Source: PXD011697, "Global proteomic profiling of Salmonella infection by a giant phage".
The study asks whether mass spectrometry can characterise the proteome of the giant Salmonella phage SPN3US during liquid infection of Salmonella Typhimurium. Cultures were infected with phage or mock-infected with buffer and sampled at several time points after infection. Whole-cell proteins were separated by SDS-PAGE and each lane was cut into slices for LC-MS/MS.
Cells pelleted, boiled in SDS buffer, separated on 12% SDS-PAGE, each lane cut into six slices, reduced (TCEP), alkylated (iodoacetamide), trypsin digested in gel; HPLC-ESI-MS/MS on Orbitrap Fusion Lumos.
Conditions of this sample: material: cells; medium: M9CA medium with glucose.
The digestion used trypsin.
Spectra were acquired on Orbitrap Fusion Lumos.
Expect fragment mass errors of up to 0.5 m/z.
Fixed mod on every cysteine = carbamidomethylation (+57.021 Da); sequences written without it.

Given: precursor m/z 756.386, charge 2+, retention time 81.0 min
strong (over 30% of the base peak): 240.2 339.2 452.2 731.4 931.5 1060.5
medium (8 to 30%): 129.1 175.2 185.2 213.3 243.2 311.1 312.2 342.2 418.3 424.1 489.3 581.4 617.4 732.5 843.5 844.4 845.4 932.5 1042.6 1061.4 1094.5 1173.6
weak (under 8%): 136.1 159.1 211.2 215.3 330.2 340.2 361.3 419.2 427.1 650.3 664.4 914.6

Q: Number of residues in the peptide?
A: A total of 13 residues.

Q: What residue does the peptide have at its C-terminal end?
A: Arginine, R.

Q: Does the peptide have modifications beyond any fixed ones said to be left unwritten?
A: Yes, it carries cyclisation to pyroglutamate on the N-terminus.

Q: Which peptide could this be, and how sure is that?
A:
  (pyro)-QQVLESLNQAGWR	0.99

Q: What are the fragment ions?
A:
175.2 y1
361.3 y2
418.3 y3
489.3 y4
617.4 y5
731.4 y6
844.4 y7
931.5 y8
1060.5 y9
1173.6 y10
240.2 b2
339.2 b3
452.2 b4
581.4 b5
1094.5 b10
914.6 y8-NH3
1042.6 y9-H2O
650.3 b6-H2O
311.1 a3
159.1 imm. W
419.2 y3 M+1
732.5 y6 M+1
845.4 y7 M+1
932.5 y8 M+1
1061.4 y9 M+1

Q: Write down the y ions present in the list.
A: y1, y2, y3, y4, y5, y6, y7, y8, y9 and y10.

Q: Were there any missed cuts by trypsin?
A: No.

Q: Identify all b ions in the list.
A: b2, b3, b4, b5 and b10.

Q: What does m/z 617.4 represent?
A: m/z 617.4, ion y5, the last 5 residues (QAGWR), charge 1+.